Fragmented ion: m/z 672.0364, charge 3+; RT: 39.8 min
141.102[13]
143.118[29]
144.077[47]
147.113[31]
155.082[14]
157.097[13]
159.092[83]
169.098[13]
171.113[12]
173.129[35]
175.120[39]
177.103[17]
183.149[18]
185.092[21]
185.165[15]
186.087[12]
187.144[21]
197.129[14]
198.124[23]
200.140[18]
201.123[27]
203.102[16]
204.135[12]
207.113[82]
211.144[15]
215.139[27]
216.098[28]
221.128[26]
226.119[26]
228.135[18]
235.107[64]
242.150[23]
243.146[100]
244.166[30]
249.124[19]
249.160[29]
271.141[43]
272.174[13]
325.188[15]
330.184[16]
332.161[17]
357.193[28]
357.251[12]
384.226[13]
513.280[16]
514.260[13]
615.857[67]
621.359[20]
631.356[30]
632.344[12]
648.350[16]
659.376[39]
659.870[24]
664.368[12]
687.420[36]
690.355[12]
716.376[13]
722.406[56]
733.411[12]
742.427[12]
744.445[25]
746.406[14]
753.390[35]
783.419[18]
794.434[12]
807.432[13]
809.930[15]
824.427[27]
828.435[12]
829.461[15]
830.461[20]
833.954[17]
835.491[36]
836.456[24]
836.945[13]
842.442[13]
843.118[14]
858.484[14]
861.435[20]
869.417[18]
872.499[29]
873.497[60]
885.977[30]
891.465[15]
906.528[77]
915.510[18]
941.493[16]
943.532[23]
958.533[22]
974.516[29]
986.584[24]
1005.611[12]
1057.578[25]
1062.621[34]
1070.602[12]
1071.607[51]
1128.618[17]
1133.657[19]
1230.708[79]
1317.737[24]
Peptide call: FSITTFSPAGVAITSTGTKK
Match confidence: 0.99
Modified residues: none | Formula: C91H148N22O29 | Mass error: +4.5 ppm | Explained intensity: 29% | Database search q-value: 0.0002
Peaks accounted for: y1 (147.113), a2 (207.113), PAG internal (226.119), AGV internal (228.135), b2 (235.107), PAGV internal (325.188), b3-H2O (330.184), FSP internal (332.161), y13²⁺ (615.857), y6 (621.359), y14²⁺ (659.376), y7 (722.406), y17²⁺ (833.954), y8 (835.491), y9 (906.528), y11 (1062.621), y12 (1133.657), y13 (1230.708), y14 (1317.737)

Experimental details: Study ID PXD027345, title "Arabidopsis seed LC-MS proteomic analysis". Biological source: Arabidopsis thaliana. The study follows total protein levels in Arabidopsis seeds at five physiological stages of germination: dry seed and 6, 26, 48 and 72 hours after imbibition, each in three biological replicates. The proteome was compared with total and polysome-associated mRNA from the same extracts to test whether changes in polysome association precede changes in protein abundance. The sample: strain: Columbia-0; material: germinating seeds; genotype: wild type; extract: total protein, chloroform/methanol precipitation, tryptic digest. Enzyme: trypsin. Acquisition: HCD on Q Exactive HF.